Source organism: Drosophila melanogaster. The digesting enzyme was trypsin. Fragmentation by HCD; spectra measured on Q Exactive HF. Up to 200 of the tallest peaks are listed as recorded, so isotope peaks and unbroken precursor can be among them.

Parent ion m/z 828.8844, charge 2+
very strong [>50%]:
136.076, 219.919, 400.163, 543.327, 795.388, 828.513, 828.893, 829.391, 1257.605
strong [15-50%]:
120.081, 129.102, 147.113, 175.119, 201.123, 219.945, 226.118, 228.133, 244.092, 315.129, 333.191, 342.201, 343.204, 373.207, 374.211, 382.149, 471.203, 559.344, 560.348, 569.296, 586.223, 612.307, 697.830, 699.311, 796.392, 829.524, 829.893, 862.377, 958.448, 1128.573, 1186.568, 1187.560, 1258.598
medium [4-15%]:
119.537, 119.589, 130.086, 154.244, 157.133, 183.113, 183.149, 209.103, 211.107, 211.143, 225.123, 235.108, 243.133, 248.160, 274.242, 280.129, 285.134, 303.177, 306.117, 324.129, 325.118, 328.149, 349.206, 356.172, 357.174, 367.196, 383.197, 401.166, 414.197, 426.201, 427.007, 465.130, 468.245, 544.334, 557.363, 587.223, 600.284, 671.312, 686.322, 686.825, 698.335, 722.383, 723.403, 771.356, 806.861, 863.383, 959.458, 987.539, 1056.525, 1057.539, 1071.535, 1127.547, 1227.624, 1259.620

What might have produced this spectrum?
DFHADLYPETTGYK - 0.99

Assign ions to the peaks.
120.081 imm F, 129.102 y1-H2O, 130.086 y1-NH3, 136.076 imm Y, 147.113 y1, 209.103 int HA, 235.108 a2, 285.134 int FH, 324.129 int HAD, 328.149 int PET, 356.172 int FHA, 367.196 y3, 382.149 b3-H2O, 400.163 b3, 401.166 b3 M+1, 468.245 y4, 471.203 b4, 569.296 y5, 586.223 b5, 587.223 b5 M+1, 671.312 a6, 697.830 y12 2+, 698.335 y12 2+ M+1, 699.311 b6, 771.356 y13 2+, 795.388 y7, 796.392 y7 M+1, 862.377 b7, 863.383 b7 M+1, 958.448 y8, 959.458 y8 M+1, 1071.535 y9, 1186.568 y10, 1257.605 y11, 1258.598 y11 M+1

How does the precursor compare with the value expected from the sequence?
Calculated m/z: 828.8807; error: +4.5 ppm.

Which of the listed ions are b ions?
b3, b4, b5, b6 and b7.

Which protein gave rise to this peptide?
Coronin (pod1, D6W4T8), residues 355 to 368 (not unique: other genes encoding it, 1).